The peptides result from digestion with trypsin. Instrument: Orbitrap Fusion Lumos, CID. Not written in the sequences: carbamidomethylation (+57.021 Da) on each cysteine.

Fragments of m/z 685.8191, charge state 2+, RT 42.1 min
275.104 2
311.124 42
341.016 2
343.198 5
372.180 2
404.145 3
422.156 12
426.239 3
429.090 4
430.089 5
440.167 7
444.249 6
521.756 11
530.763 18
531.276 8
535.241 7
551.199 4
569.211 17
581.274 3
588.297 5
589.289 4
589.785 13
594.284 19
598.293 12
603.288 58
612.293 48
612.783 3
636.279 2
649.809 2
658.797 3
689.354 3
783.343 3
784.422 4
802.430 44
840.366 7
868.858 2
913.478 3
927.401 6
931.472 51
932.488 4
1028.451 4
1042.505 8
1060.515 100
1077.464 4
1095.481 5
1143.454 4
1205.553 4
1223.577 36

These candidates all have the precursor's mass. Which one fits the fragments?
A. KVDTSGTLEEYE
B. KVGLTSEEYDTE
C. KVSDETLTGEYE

Option A.

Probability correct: 0.99
Annotated peaks: 311.124 -> y2 | 343.198 -> b3 | 372.180 -> internal-LEE | 422.156 -> y3-H2O | 426.239 -> b4-H2O | 440.167 -> y3 | 444.249 -> b4 | 521.756 -> b10-H2O^2 | 530.763 -> b10^2 | 531.276 -> b5 | 535.241 -> internal-LEEY | 551.199 -> y4-H2O | 569.211 -> y4 | 588.297 -> b6 | 603.288 -> b11-H2O^2 | 612.293 -> b11^2 | 689.354 -> b7 | 783.343 -> y6 | 784.422 -> b8-H2O | 802.430 -> b8 | 840.366 -> y7 | 913.478 -> b9-H2O | 927.401 -> y8 | 931.472 -> b9 | 1028.451 -> y9 | 1042.505 -> b10-H2O | 1060.515 -> b10 | 1143.454 -> y10 | 1205.553 -> b11-H2O | 1223.577 -> b11